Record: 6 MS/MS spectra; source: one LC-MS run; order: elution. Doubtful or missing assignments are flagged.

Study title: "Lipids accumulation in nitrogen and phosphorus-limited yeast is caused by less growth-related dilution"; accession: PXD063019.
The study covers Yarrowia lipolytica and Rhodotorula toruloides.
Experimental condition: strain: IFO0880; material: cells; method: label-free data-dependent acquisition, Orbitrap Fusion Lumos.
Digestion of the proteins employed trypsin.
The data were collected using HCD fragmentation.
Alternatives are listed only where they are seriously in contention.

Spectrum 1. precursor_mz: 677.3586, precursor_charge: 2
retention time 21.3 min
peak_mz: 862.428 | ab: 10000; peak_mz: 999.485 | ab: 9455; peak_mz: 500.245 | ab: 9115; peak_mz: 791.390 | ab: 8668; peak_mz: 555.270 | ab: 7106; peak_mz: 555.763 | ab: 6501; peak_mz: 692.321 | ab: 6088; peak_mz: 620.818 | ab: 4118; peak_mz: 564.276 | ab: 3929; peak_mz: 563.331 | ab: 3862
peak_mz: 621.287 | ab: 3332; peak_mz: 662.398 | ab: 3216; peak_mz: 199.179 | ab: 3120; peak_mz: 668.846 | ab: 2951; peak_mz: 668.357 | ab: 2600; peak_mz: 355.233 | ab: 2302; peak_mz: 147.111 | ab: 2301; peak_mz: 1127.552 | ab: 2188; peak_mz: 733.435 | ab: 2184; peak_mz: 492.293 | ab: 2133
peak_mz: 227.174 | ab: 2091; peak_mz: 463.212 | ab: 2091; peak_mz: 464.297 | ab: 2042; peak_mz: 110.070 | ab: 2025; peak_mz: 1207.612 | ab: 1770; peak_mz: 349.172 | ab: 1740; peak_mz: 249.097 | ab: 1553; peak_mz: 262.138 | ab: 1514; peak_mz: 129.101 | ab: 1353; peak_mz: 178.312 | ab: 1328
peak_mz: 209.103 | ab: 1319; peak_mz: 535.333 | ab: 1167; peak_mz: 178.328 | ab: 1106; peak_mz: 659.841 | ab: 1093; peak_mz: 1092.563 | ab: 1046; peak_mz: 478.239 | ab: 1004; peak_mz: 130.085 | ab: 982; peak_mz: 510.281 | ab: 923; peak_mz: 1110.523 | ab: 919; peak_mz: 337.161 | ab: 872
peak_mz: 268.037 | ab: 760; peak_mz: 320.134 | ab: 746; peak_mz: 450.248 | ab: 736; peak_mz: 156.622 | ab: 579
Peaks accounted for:
147.111 → y1
262.138 → y2
349.172 → y3
463.212 → y4
621.287 → y6
692.321 → y7
791.390 → y8
862.428 → y9
999.485 → y10
500.245 → y10^2
1127.552 → y11
564.276 → y11^2
620.818 → y12^2
227.174 → b2
355.233 → b3
492.293 → b4
563.331 → b5
662.398 → b6
733.435 → b7
1207.612 → b12
129.101 → y1-H2O
130.085 → y1-NH3
1110.523 → y11-NH3
555.270 → y11-H2O^2
555.763 → y11-NH3^2
199.179 → a2
464.297 → a4
535.333 → a5
668.357 → p-H2O^2
668.846 → p-NH3^2
209.103 → internal HA
337.161 → internal QHA
450.248 → internal LQHA
110.070 → immonium H
Sequence: LLQHAVASANSDK 99%
Mods: none
Intensity explained: 92%

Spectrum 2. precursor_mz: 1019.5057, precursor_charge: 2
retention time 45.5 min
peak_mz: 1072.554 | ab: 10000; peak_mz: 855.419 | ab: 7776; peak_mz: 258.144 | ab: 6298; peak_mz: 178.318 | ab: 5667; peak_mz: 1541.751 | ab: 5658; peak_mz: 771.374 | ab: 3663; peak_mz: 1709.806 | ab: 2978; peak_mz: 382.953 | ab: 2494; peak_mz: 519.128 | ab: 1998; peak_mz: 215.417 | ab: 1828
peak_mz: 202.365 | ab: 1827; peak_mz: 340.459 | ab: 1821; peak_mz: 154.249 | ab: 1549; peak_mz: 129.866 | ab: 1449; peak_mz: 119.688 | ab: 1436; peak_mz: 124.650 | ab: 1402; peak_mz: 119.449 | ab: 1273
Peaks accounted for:
1072.554 → y11
1541.751 → y16
771.374 → y16^2
1709.806 → y18
855.419 → y18^2
258.144 → b3
Sequence: SVAAPAPDADAPPSLASQSASK 60% / none of these 40%

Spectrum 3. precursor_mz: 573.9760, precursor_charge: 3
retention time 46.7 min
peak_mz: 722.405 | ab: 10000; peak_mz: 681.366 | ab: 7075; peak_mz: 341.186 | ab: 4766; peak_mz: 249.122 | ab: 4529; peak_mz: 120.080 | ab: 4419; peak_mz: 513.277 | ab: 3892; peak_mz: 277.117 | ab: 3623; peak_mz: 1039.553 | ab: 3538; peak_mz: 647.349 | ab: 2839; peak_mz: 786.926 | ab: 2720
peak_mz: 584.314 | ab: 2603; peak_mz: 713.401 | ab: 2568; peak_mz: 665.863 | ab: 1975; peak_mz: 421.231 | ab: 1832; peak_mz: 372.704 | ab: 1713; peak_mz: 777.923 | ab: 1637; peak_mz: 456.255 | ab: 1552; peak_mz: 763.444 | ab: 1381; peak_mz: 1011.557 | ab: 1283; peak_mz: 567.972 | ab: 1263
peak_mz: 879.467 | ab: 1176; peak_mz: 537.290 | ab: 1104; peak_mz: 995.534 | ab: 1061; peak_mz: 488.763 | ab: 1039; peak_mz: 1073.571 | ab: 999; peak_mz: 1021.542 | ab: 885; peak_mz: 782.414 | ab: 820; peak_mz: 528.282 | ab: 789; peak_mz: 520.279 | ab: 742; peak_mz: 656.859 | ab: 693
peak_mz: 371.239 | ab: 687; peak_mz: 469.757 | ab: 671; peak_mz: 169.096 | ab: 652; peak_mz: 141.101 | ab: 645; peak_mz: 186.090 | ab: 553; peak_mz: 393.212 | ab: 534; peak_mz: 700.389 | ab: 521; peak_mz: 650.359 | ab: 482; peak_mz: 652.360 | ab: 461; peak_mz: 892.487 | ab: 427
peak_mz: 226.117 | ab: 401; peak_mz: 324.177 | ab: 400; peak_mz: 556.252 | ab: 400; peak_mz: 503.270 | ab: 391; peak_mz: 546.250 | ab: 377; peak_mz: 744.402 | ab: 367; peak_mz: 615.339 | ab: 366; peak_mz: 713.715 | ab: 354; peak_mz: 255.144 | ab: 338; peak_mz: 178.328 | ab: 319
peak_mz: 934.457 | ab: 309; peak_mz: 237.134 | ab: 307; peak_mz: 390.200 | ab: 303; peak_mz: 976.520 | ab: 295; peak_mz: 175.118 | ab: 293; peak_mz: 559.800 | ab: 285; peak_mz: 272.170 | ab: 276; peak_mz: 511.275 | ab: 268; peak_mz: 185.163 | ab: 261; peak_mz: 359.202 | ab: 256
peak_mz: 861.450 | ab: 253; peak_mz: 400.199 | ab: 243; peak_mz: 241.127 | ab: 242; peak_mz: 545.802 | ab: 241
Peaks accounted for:
175.118 → y1
272.170 → y2
359.202 → y3
456.255 → y4
513.277 → y5
584.314 → y6
681.366 → y7
341.186 → y7^2
782.414 → y8
879.467 → y9
976.520 → y10
488.763 → y10^2
1073.571 → y11
537.290 → y11^2
615.339 → y12^2
665.863 → y13^2
722.405 → y14^2
786.926 → y15^2
277.117 → b2
390.200 → b3
647.349 → b5
324.177 → b5^2
744.402 → b6
372.704 → b6^2
421.231 → b7^2
469.757 → b8^2
1039.553 → b9
520.279 → b9^2
255.144 → y2-NH3
861.450 → y9-H2O
528.282 → y11-H2O^2
656.859 → y13-H2O^2
713.401 → y14-H2O^2
777.923 → y15-H2O^2
1021.542 → b9-H2O
511.275 → b9-H2O^2
559.800 → b10-H2O^2
249.122 → a2
1011.557 → a9
567.972 → p-H2O^3
141.101 → internal PA-CO
169.096 → internal PA
226.117 → internal PAG
371.239 → internal LTR
393.212 → internal PPPT
120.080 → immonium F
Sequence: FELTRPPPTPAGPSPR 99%
Mods: none
Intensity explained: 91%
From protein: Uncharacterized protein (FGENESH: predicted gene_4.187, A0A0K3CDC8)
Residues: 41-56

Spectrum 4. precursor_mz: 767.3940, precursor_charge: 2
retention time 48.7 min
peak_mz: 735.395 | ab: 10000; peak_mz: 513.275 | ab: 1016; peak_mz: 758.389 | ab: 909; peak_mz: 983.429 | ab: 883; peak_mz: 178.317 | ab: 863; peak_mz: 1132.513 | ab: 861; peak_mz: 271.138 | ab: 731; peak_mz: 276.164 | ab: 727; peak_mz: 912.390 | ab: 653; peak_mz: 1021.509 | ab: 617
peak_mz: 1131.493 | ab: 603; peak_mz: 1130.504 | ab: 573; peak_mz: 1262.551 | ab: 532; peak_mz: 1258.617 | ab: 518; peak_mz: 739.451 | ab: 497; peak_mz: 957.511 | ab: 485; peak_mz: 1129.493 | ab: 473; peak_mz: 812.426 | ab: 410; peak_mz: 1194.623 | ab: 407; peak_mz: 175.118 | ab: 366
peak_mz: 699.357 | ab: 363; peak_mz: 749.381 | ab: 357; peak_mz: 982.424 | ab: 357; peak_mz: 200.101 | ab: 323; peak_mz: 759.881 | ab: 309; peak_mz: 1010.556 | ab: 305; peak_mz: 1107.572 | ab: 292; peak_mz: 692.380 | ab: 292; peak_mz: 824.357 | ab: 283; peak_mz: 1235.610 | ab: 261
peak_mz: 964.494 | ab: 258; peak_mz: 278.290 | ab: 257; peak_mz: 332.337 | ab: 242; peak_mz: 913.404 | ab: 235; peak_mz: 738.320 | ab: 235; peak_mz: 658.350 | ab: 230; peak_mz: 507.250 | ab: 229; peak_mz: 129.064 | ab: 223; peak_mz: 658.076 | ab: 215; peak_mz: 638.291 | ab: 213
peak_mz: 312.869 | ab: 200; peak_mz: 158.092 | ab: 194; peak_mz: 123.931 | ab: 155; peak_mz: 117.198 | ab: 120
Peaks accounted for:
175.118 → y1
276.164 → y2
1021.509 → y8
513.275 → b4
699.357 → b5
1258.617 → b10
158.092 → y1-NH3
658.350 → y6-CH4SO
957.511 → y8-CH4SO
1194.623 → b10-CH4SO
735.395 → p-CH4SO^2
758.389 → p-H2O^2
Sequence: IRQDWIGIM[+15.9949]ETR 90%
Mods: oxidation on M9
Intensity explained: 56%
From protein: FGENESH: predicted gene_3.195 protein (FGENESH: predicted gene_3.195, A0A0K3CAJ1)
Residues: 23-34

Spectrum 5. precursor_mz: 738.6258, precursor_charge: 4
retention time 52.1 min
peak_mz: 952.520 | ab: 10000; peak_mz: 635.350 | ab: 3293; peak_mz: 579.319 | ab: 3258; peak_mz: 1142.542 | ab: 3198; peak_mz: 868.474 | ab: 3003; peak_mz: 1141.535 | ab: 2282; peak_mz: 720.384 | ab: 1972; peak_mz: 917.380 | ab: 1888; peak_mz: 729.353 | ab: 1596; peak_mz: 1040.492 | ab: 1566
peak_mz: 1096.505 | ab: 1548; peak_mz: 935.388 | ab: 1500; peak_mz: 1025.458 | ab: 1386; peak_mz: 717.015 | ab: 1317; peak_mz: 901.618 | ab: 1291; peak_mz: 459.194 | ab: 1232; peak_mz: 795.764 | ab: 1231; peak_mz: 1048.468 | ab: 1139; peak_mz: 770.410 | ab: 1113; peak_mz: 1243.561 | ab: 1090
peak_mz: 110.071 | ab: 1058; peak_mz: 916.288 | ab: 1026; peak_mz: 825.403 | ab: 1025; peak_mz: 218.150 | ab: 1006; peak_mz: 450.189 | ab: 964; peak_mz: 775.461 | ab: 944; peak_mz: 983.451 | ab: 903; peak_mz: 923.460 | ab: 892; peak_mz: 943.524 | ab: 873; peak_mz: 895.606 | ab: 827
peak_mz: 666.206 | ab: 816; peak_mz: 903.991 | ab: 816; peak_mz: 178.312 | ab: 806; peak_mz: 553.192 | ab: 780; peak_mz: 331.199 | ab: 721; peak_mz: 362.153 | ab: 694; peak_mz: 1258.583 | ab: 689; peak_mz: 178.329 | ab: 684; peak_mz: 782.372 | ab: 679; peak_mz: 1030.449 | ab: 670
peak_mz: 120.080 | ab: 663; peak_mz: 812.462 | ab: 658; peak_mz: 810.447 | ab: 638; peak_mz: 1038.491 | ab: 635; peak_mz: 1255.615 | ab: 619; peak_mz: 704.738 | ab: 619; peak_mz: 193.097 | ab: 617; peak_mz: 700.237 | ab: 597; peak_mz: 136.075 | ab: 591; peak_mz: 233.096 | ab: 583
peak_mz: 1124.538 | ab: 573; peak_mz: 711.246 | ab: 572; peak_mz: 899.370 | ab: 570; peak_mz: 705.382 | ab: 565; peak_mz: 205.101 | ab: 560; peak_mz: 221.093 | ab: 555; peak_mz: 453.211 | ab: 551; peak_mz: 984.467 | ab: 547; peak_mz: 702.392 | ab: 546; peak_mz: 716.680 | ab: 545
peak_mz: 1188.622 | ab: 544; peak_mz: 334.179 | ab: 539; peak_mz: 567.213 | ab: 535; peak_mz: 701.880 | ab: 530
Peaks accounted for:
331.199 → y3
1188.622 → y11
701.880 → y13^2
770.410 → y14^2
868.474 → y16^2
579.319 → y16^3
903.991 → y17^2
952.520 → y18^2
635.350 → y18^3
795.764 → y23^3
567.213 → b6
935.388 → b10
1048.468 → b11
943.524 → y18-H2O^2
917.380 → b10-H2O
459.194 → b10-H2O^2
1030.449 → b11-H2O
110.071 → immonium H
Sequence: ADDHAGPPSSIPAPVHTISLSTRPSEPSK 90%
Mods: none
Intensity explained: 44%
From protein: DUF3835 domain-containing protein (FGENESH: predicted gene_8.35, A0A0K3CF43)
Residues: 551-579

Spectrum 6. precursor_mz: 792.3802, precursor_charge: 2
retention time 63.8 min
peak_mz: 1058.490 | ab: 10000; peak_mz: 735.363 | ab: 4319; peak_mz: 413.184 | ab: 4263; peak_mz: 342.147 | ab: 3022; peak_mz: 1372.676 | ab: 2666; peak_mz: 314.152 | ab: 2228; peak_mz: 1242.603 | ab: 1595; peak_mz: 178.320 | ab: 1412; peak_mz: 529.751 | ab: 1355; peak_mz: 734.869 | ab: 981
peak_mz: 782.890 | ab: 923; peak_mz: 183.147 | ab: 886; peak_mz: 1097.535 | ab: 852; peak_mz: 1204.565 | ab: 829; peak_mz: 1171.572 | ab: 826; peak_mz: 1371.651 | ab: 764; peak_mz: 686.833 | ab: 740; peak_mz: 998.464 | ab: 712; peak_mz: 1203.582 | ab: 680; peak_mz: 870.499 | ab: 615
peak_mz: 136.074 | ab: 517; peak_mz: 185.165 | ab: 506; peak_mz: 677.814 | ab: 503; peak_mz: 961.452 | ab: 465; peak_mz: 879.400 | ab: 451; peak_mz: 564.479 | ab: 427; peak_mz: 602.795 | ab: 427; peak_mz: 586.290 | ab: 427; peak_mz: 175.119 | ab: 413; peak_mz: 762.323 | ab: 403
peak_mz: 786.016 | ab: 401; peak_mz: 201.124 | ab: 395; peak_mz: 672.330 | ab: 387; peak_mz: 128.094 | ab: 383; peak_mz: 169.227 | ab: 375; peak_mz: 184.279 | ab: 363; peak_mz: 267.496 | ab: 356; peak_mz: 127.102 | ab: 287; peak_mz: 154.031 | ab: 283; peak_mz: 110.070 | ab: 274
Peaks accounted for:
175.119 → y1
1058.490 → y9
529.751 → y9^2
1171.572 → y10
586.290 → y10^2
1242.603 → y11
342.147 → b2
413.184 → b3
314.152 → a2
Sequence: C[+125.0477]LALPTEQEMPAR 90%
Mods: N-ethylmaleimide on C1
Intensity explained: 51%